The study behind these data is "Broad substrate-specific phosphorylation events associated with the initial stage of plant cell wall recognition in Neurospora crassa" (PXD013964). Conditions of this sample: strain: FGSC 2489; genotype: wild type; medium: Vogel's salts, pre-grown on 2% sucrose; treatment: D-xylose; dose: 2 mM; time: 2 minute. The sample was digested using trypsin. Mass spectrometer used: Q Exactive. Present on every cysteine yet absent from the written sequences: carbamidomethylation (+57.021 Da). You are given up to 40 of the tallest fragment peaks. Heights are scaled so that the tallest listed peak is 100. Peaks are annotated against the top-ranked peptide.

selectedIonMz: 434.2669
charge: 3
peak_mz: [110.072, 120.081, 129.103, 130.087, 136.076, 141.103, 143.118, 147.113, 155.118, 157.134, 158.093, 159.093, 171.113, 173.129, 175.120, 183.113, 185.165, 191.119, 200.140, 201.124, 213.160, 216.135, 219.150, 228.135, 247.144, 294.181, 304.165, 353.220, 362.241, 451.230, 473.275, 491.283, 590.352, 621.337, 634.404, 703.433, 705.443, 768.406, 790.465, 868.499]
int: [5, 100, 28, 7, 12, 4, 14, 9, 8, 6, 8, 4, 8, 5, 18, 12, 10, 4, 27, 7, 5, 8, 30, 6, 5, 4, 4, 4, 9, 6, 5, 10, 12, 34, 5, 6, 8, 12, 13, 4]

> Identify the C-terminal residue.
Lysine [K].

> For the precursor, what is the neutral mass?
Take the m/z, subtract 1.00728, multiply what remains by 3, and you get 1299.779 Da.

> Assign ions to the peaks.
147.113 → y1
362.241 → y3
491.283 → y4
590.352 → y5
703.433 → y6
790.465 → y7
228.135 → b2
129.103 → y1-H2O
130.087 → y1-NH3
473.275 → y4-H2O
200.140 → a2

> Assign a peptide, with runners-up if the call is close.
NLLGLSLVESKK, probability 0.99

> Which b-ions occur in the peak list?
b2.

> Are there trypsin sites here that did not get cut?
The chain stayed uncut after K11, which makes 1.

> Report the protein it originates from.
Large ribosomal subunit protein bL12m (mrpl12, Q7RYV0), residues 130 to 141.